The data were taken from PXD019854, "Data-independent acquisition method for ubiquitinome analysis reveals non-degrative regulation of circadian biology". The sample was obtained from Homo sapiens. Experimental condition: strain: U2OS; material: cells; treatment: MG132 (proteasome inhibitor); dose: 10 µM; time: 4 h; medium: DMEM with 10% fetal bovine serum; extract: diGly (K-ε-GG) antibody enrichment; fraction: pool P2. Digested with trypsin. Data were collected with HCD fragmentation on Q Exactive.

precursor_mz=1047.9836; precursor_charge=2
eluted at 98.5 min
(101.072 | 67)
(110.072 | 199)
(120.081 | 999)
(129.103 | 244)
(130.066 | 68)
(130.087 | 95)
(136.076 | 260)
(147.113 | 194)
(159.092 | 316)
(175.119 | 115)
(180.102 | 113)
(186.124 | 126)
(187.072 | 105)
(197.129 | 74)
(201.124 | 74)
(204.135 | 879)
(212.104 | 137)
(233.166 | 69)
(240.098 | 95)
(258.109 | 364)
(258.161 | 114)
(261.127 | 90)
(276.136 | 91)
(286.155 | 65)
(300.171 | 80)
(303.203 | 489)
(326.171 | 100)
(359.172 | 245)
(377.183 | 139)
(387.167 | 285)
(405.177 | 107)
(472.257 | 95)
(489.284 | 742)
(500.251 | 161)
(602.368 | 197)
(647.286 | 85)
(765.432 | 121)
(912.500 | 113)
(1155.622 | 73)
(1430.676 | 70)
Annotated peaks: y1 +K at 147.113; y2 +G at 204.135; y3 +V at 303.203; y4 +W at 489.284; y5 +I at 602.368; y6 +Y at 765.432; y7 +F at 912.500; y10 +GSV at 1155.622; y12 +DC(cam) at 1430.676; b2 +EG at 187.072; b3 +A at 258.109; b4 +F at 405.177; y1-H2O at 129.103; y1-NH3 at 130.087; y2-H2O at 186.124; y4-NH3 at 472.257; b3-H2O at 240.098; b4-H2O at 387.167; b5-H2O at 500.251; b6-H2O at 647.286; a4 at 377.183; internal-WV-CO at 258.161; internal-LM(ox) at 261.127; internal-GAF at 276.136; internal-WV at 286.155; internal-IW at 300.171; imm F at 120.081; imm Y at 136.076; imm W at 159.092
Leading candidate: EGAFLM(ox)DC(cam)GSVFYIWVGK, high
Mods: oxidation on M6 and carbamidomethylation on C8
Calculated mass: 2093.9591 Da
Mass error: -3.1 ppm
Share of listed intensity explained: 84%
Cleavages seen: 12 of 17
Protein: Protein transport protein Sec24B (SEC24B, O95487)
Position in protein: 1156-1173
Stretches of unproven order: E1-G2, L5-M6, D7-C8, G9-V11